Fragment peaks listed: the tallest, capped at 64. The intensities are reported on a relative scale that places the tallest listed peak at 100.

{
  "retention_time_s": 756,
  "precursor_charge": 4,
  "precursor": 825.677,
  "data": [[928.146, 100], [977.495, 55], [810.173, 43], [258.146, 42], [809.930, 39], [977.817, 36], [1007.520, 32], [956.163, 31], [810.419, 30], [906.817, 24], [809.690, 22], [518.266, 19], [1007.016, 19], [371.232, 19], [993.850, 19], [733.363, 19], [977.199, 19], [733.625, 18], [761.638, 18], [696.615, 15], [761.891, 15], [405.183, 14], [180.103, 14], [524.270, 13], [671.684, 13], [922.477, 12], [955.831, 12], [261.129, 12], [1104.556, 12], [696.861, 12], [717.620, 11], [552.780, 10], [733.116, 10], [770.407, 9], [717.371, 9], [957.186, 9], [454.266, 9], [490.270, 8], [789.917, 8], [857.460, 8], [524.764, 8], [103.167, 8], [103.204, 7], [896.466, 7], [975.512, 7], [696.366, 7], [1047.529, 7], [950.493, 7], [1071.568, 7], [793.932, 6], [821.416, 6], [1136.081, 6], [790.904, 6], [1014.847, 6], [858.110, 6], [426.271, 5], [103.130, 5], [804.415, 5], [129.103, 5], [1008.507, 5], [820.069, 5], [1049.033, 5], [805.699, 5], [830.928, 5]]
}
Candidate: SGIIM(ox)PDTAKEKPQEGEVVAVGPGKM(ox)EKGER (probable, 90%)
Formula: C139H235N39O49S2 | Monoisotopic mass: 3298.6537 Da | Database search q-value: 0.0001 | From protein: Co-chaperonin GroES (groES, A0A8S0XB40) | Residues: 23-53 | Species: Acididesulfobacillus acetoxydans | Precursor neutral mass: 3298.679 Da | Order not fixed by the main ion series: G2-I3, P6-D7, T8-K12, P13-E15, G16-A20, G24-R31
Peak identities: 928.15 = y(26)+++, 258.15 = b(3), 1007.52 = y(19)++ isotope, 518.27 = b(5), 1007.02 = y(19)++, 371.23 = b(4), 405.18 = internal-KM(ox)E, 524.27 = y(9)++, 671.68 = y(19)+++, 1104.56 = y(10), 552.78 = y(10)++, 454.27 = b(5)-CH4SO, 490.27 = a(5), 857.46 = y(24)+++, 1047.53 = y(9), 950.49 = y(8), 1071.57 = y(30)+++, 821.42 = b(15)++, 1014.85 = y(28)+++, 1049.03 = b(20)++

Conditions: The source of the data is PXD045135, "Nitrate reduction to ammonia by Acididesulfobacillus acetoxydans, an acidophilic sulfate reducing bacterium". Sample source (organism): Acididesulfobacillus acetoxydans. Proteolysis was carried out with trypsin. Fragment spectra were generated by HCD and measured on Orbitrap Exploris 480.